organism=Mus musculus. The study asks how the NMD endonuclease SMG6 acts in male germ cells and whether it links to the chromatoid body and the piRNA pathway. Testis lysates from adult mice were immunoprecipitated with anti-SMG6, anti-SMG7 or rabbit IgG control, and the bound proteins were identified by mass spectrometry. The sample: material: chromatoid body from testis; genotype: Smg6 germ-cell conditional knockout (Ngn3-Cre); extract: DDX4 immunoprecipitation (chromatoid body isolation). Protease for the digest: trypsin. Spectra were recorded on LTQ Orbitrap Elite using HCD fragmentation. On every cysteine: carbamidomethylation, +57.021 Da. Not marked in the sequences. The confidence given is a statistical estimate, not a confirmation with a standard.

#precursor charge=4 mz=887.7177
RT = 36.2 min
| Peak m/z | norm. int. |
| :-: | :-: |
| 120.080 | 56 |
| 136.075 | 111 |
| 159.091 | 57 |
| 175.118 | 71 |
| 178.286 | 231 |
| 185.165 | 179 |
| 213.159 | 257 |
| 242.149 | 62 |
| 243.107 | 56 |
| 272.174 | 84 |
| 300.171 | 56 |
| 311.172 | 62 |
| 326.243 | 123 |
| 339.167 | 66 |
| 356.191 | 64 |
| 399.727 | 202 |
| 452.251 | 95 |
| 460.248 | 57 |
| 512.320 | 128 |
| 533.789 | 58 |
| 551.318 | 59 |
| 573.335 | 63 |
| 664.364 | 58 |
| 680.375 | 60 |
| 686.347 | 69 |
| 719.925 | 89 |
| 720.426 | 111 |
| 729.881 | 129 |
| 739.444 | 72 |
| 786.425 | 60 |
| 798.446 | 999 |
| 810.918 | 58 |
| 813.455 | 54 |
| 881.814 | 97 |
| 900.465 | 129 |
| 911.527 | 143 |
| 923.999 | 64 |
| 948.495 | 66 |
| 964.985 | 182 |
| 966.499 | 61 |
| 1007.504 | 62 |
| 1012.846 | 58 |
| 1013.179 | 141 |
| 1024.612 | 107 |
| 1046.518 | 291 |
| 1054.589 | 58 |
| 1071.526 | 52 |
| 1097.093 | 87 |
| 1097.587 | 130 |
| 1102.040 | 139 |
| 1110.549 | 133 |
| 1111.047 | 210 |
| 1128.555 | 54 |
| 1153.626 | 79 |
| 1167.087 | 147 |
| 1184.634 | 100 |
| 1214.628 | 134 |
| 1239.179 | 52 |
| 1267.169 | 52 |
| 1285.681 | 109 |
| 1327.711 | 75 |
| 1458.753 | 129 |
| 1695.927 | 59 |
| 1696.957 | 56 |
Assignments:
- 175.118: y1
- 1054.589: y9
- 1214.628: y10
- 1327.711: y11
- 664.364: y11(2+)
- 1458.753: y12
- 729.881: y12(2+)
- 786.425: y13(2+)
- 900.465: y15(2+)
- 964.985: y16(2+)
- 1046.518: y17(2+)
- 1110.549: y18(2+)
- 1167.087: y19(2+)
- 1012.846: y26(3+)
- 213.159: b2
- 326.243: b3
- 512.320: b4
- 1102.040: y18-NH3(2+)
- 185.165: a2
- 120.080: imm(F)
- 136.075: imm(Y)
- 159.091: imm(W)
- 1013.179: y26(3+) M+1
- 1111.047: y18(2+) M+1
Proposed sequence: LVIWPGFTTSILQYENNIMLCTDVSHKVLR (very high, 99%)
Chemical formula: C161H255N41O45S2 | Error: +1.4 ppm | Explained intensity: 42% | Bond coverage: 14 of 29 | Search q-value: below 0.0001 | Species: Mus musculus | Measured neutral mass: 3546.842 Da
Further peaks fit a co-eluting peptide: QGGLLVNFHPSILTCLLPQLTSPR, charge 3, m/z 887.82; its peaks: b3 243.107, y2 272.174, b4 356.191, y4 460.248, y5 573.335, y7 798.446, y8 911.527, y9 1024.612